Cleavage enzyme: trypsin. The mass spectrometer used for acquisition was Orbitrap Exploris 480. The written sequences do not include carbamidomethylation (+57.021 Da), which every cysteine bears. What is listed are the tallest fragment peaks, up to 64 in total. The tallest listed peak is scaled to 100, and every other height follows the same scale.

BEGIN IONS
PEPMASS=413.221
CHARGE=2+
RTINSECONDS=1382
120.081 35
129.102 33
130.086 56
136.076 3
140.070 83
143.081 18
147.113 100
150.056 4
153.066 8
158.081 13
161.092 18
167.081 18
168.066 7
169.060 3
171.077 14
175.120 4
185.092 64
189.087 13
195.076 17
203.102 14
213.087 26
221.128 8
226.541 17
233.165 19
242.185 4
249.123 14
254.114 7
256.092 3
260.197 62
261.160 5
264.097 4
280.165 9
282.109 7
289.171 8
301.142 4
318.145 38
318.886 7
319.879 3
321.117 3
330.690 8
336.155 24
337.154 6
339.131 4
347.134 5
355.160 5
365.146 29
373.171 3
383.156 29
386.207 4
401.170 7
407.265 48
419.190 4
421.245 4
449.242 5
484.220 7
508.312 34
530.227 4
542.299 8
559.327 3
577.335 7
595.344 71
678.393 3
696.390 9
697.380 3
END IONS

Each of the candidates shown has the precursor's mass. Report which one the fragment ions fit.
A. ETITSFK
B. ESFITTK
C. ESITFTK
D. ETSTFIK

The answer is D.

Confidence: 0.99
Peak assignments:
147.113,y1
595.344,y5
260.197,y2
130.086,y1-NH3
407.265,y3
318.145,internal STF-H2O
120.081,immonium F
508.312,y4
129.102,y1-H2O
213.087,b2-H2O
336.155,internal STF
233.165,internal FI-CO
161.092,internal TS-CO
249.123,internal TF
171.077,internal TS-H2O
203.102,a2
189.087,internal TS
696.390,y6
221.128,internal TF-CO
289.171,y5-H2O++
401.170,b4-H2O
577.335,y5-H2O
261.160,internal FI
449.242,internal STFI
242.185,y2-H2O